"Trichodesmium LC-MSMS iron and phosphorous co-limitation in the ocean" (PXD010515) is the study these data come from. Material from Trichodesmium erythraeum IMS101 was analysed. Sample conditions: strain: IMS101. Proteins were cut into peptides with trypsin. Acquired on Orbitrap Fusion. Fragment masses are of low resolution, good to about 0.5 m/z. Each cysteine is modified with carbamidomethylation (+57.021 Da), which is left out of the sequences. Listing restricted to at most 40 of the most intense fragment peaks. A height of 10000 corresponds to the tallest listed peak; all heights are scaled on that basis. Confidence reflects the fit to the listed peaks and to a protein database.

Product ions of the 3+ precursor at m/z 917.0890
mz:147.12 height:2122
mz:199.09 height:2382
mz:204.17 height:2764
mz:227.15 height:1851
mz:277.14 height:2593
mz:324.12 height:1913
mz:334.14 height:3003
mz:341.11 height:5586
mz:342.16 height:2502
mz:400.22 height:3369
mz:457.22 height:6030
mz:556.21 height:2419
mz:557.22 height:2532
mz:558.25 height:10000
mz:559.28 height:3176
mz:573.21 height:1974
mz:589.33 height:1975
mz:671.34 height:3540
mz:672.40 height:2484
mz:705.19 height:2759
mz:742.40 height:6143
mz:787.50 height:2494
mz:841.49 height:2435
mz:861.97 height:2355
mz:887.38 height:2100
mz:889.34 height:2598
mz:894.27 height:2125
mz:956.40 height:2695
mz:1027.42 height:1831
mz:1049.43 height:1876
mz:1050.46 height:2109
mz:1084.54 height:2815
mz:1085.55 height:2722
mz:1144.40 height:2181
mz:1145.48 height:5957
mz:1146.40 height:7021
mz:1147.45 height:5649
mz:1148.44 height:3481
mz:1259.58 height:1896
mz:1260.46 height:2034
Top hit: IYGVCSSYLCGM(ox)EEGADVAITGPVGK
Estimated confidence: 0.99
PTMs: oxidation on M12
Precursor error: +0.2 ppm
Bond coverage: 14 of 25
Protein match: Ferredoxin--NADP reductase (Tery_3658, Q10YF4)
Species: Trichodesmium erythraeum
Precursor neutral mass: 2748.245 Da
Labelled peaks: {"147.12": "y1", "204.17": "y2", "400.22": "y4", "457.22": "y5", "558.25": "y6", "671.34": "y7", "742.40": "y8", "841.49": "y9", "956.40": "y10", "1027.42": "y11", "1084.54": "y12", "277.14": "b2", "334.14": "b3", "1260.46": "b11", "861.97": "b15(2+)", "559.28": "y6 13C"}